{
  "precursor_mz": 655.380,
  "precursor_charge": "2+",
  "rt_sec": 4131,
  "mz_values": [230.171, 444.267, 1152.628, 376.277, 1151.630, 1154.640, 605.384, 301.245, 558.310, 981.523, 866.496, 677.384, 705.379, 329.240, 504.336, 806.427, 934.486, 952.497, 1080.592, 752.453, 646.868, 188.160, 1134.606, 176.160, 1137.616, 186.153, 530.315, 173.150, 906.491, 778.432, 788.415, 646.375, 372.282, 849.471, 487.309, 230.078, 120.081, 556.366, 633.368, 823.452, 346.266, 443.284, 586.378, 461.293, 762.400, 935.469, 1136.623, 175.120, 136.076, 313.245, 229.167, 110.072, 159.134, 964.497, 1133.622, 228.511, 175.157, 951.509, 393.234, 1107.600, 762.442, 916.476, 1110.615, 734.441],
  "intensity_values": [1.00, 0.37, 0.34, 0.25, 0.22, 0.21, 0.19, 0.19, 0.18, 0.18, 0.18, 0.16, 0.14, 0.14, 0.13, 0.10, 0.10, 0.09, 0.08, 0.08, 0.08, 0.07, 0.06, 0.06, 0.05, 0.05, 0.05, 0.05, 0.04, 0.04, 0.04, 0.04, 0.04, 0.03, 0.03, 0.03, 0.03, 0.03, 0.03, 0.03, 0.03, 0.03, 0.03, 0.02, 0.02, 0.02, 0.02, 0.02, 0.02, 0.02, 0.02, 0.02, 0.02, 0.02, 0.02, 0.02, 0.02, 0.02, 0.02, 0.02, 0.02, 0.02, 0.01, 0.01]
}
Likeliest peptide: [TMT6plex]-VDNFTQK[TMT6plex]
Confidence: very strong, 99%
PTMs: a TMT 6/10/11-plex tag on the N-terminus and a TMT 6/10/11-plex tag on K7; Share of listed intensity explained: 68%; Cleavages seen: 6 of 6; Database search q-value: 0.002; Measured neutral mass: 1308.745 Da; Stretches of unproven order: none
Marked peaks:
m/z 120.08: imm. F
m/z 230.08: internal-DN
m/z 230.17: tag ion
m/z 301.25: a1
m/z 329.24: b1
m/z 376.28: y1
m/z 444.27: b2
m/z 487.31: y2-NH3
m/z 504.34: y2
m/z 530.32: a3
m/z 558.31: b3
m/z 605.38: y3
m/z 646.38: precursor-H2O^2
m/z 646.87: precursor-NH3^2
m/z 677.38: a4
m/z 705.38: b4
m/z 734.44: y4-H2O
m/z 752.45: y4
m/z 778.43: a5
m/z 788.42: b5-H2O
m/z 806.43: b5
m/z 849.47: y5-NH3
m/z 866.50: y5
m/z 906.49: a6
m/z 916.48: b6-H2O
m/z 934.49: b6
m/z 964.50: y6-NH3
m/z 981.52: y6

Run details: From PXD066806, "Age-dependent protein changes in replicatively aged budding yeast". Sample organism: Saccharomyces cerevisiae. The study asks which nuclear proteins change in abundance in the earliest stages of replicative aging in budding yeast. Nuclei from young daughter cells (about 0-2 generations) and moderately aged mother cells (about 6-7 generations) from mini-chemostat aging devices were compared by TMT proteomics, with 5 biological replicates per group multiplexed together. Protease for the digest: trypsin. The measurements were made on Q Exactive.